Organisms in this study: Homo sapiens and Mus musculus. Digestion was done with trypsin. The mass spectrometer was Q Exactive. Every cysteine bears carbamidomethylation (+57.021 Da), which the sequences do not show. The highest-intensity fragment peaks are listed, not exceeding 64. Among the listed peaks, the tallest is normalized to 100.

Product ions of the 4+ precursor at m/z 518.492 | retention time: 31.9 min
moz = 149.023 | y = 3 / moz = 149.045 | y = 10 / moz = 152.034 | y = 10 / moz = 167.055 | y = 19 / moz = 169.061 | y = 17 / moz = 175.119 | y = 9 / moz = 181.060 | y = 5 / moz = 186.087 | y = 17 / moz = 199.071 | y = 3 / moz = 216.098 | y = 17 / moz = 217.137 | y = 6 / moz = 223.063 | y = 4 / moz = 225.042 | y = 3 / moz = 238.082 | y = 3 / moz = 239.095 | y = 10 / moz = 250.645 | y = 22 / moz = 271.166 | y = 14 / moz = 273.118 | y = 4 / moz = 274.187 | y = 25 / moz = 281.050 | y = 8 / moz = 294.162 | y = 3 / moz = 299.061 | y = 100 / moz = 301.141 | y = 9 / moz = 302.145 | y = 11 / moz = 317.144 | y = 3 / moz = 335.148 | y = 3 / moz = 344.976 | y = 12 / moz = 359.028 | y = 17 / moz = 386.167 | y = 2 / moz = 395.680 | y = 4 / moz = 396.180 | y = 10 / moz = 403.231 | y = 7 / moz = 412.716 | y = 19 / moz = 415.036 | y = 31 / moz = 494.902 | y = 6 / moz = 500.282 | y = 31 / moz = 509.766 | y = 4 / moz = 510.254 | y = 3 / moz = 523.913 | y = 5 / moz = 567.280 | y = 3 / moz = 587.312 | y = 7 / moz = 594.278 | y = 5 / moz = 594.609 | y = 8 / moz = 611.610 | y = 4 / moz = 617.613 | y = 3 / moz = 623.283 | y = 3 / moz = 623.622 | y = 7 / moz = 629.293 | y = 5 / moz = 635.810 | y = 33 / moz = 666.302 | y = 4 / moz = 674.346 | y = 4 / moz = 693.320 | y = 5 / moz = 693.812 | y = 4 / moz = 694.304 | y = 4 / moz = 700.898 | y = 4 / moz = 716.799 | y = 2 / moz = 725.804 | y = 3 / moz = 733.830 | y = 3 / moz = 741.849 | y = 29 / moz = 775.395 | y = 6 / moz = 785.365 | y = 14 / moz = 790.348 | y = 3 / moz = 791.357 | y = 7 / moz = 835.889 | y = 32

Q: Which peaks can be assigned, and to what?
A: 175.119 -> y1, 274.187 -> y2, 403.231 -> y3, 500.282 -> y4, 250.645 -> y4^2, 587.312 -> y5, 294.162 -> y5^2, 674.346 -> y6, 775.395 -> y7, 567.280 -> y10^2, 635.810 -> y11^2, 693.320 -> y12^2, 741.849 -> y13^2, 494.902 -> y13^3, 785.365 -> y14^2, 523.913 -> y14^3, 835.889 -> y15^2, 629.293 -> y17^3, 186.087 -> b2, 273.118 -> b3, 169.061 -> b2-17, 216.098 -> int QS, 317.144 -> int SQT

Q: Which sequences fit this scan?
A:
1. GQSQTSPDHRSDTSSPEVR: 0.99